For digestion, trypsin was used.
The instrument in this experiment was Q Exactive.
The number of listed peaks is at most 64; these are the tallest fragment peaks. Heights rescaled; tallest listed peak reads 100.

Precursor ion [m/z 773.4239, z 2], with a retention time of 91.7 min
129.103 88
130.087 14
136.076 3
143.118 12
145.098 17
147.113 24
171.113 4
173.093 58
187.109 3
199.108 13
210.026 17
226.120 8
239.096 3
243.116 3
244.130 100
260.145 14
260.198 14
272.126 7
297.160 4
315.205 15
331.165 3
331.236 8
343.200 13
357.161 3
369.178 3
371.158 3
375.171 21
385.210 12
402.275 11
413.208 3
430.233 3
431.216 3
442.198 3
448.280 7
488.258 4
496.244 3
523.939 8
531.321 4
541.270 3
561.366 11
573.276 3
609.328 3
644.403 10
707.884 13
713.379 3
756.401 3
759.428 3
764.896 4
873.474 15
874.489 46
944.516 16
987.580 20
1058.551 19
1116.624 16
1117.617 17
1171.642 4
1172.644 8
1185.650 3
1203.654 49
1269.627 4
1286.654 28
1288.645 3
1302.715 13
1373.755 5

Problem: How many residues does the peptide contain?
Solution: Number of residues: 15.

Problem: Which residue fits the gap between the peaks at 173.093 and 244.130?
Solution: The peaks are 71.037 apart, matching alanine (A) with residue mass 71.037.

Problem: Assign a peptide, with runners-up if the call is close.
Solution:
  TAAVSELTPDLSTIK (very strong, 98%)

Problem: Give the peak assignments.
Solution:
129.103  y1-H2O
130.087  y1-NH3
143.118  AV-CO internal
145.098  a2
147.113  y1
171.113  AV internal
173.093  b2
187.109  VS internal
199.108  TP internal
226.120  b3-H2O
244.130  b3
260.198  y2
315.205  a4
343.200  b4
413.208  PDLS internal
430.233  b5
431.216  SELT internal
448.280  y4
541.270  b6-H2O
561.366  y5
874.489  y8
987.580  y9
1116.624  y10
1185.650  y11-H2O
1203.654  y11
1286.654  b13
1302.715  y12
1373.755  y13
Looks chimeric with: MKDLNANDIEAAIK (2+, m/z 773.40): b2 260.145, y3 331.236, b3 375.171, y4 402.275, b4 488.258, y6 644.403, y7 759.428, y8 873.474, y9 944.516, y10 1058.551, y11 1171.642